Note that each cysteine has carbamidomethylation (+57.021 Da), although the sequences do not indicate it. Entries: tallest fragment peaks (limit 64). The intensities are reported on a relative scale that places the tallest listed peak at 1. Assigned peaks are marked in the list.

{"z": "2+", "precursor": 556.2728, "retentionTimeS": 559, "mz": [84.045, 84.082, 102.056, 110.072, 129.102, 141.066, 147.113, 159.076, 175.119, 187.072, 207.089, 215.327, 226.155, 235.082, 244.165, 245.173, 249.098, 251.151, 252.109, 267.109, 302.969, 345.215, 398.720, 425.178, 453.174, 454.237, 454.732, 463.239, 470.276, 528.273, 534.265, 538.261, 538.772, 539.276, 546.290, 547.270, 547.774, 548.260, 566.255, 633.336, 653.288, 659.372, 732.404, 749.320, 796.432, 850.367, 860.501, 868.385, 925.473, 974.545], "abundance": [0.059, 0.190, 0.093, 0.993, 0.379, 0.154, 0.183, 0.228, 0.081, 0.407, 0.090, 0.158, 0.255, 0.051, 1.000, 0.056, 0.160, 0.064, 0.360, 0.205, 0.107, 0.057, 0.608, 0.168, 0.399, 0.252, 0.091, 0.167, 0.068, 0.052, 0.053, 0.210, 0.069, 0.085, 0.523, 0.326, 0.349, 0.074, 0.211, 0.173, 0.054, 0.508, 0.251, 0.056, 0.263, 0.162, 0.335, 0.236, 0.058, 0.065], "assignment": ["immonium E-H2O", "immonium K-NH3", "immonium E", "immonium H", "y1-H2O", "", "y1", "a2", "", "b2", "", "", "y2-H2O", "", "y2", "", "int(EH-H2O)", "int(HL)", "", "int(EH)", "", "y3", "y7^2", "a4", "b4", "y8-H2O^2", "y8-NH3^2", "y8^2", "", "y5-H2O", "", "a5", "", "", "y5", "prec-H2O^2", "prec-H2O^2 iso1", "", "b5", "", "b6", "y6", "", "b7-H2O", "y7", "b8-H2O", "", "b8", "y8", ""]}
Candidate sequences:
* GEEHLSNTPK | 99%
Chemical formula: C46H74N14O18
Calculated monoisotopic mass: 1110.5306 Da
Mass error: +0.4 ppm
Share of listed intensity explained: 80%
Backbone bonds with an ion: 8 of 9
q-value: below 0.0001
From protein: Glutamate--tRNA ligase (gltX, Q0RF57)
Position in protein: 198-207
Species: Frankia alni
Likely interfering peptide: HNKVYTPPR, charge 2, m/z 556.30; its peaks: 175.12 (y1), 252.11 (b2), 633.34 (y5), 732.40 (y6), 860.50 (y7), 974.55 (y8)

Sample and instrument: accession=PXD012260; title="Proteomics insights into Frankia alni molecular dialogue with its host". This sample is of Frankia alni ACN14a origin. The sample: strain: ACN14a. The protease used was trypsin. The mass spectrometer used for acquisition was Q Exactive.